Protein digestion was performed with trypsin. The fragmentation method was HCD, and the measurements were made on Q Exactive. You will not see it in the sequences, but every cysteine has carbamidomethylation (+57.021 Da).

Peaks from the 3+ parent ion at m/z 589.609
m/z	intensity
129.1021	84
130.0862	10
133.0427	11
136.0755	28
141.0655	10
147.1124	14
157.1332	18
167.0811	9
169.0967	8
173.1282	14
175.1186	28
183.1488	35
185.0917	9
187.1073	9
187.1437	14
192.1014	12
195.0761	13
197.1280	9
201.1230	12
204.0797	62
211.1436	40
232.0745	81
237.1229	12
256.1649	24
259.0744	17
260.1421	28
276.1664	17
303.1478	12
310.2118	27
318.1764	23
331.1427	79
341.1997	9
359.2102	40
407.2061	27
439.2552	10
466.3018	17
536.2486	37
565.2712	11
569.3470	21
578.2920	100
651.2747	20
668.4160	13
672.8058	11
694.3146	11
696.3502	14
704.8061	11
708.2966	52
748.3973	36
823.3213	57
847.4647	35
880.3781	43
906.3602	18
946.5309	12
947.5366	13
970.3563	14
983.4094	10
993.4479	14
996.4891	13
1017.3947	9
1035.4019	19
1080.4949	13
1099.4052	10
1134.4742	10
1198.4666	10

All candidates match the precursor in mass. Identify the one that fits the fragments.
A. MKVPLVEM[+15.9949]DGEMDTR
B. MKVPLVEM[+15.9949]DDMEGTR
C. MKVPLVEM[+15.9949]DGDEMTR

MKVPLVEM[+15.9949]DGDEMTR, choice C. Matched b and y ions per candidate: 13 for A, 12 for B and 15 for C.

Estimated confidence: 0.99
Peaks accounted for: 175.12 y1; 260.14 b2; 276.17 y2; 310.21 VPL internal; 341.20 b3-H2O; 359.21 b3; 407.21 y3; 439.26 PLVE internal; 536.25 y4; 569.35 b5; 651.27 y5; 668.42 b6; 672.81 y12-CH4SO++; 704.81 y12++; 708.30 y6; 823.32 y7; 906.36 y8-CH4SO; 970.36 y8; 1035.40 y9-CH4SO; 1099.41 y9; 1134.47 y10-CH4SO; 1198.47 y10